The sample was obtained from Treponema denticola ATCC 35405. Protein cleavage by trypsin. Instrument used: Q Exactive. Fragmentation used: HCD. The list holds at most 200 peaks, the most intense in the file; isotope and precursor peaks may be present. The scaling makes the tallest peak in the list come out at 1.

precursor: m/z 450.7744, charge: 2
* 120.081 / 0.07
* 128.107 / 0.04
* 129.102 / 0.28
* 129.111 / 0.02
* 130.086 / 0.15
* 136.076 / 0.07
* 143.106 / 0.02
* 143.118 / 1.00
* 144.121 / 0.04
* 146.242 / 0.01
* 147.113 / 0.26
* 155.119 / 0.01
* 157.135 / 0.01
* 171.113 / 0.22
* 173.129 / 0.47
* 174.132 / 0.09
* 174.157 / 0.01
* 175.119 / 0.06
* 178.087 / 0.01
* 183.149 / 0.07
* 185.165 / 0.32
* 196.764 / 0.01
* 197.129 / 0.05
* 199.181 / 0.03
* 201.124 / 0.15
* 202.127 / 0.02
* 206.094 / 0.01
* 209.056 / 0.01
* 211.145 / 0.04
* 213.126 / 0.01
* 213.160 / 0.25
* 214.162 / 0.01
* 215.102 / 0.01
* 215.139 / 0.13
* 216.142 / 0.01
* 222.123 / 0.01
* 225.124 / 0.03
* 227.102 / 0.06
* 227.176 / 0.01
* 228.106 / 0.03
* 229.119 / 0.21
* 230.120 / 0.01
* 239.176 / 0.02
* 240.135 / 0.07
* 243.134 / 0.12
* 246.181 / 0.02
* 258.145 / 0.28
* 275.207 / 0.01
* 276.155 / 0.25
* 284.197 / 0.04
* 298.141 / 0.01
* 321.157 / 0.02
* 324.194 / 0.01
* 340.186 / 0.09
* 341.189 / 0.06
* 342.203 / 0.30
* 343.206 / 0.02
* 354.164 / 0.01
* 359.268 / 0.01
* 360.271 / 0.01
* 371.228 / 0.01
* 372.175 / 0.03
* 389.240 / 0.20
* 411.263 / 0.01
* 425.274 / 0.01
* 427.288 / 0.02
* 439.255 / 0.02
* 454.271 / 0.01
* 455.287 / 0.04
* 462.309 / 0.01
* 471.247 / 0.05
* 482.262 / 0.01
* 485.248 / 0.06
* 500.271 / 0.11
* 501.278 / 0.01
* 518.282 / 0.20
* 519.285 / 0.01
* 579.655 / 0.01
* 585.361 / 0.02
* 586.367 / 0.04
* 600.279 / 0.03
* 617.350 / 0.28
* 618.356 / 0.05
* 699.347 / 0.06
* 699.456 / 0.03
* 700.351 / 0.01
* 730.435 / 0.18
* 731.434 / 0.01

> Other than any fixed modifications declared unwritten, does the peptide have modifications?
No, none to report.

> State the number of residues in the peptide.
It contains 8 residues.

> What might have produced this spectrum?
{"GLLVEIEK": "very high"}

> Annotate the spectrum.
| m/z | ion |
|---|---|
| 147.113 | y1 |
| 276.155 | y2 |
| 389.240 | y3 |
| 518.282 | y4 |
| 617.350 | y5 |
| 730.435 | y6 |
| 171.113 | b2 |
| 284.197 | b3 |
| 129.102 | y1-H2O |
| 130.086 | y1-NH3 |
| 258.145 | y2-H2O |
| 371.228 | y3-H2O |
| 500.271 | y4-H2O |
| 143.118 | a2 |
| 185.165 | internal LV-CO |
| 199.181 | internal LL-CO |
| 201.124 | internal VE-CO |
| 213.160 | internal LV |
| 215.139 | internal EI-CO |
| 225.124 | internal EI-H2O |
| 227.176 | internal LL |
| 229.119 | internal VE |
| 243.134 | internal EI |
| 324.194 | internal LVE-H2O |
| 342.203 | internal LVE |
| 354.164 | internal EIE-H2O |
| 372.175 | internal EIE |
| 455.287 | internal LLVE |
| 471.247 | internal VEIE |
| 144.121 | a2 iso1 |
| 202.127 | internal VE-CO iso1 |
| 214.162 | internal LV iso1 |
| 216.142 | internal EI-CO iso1 |
| 230.120 | internal VE iso1 |
| 343.206 | internal LVE iso1 |
| 501.278 | y4-H2O iso1 |
| 519.285 | y4 iso1 |
| 618.356 | y5 iso1 |
| 731.434 | y6 iso1 |

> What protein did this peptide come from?
Ribosome-recycling factor (frr, P61310), residues 73 to 80.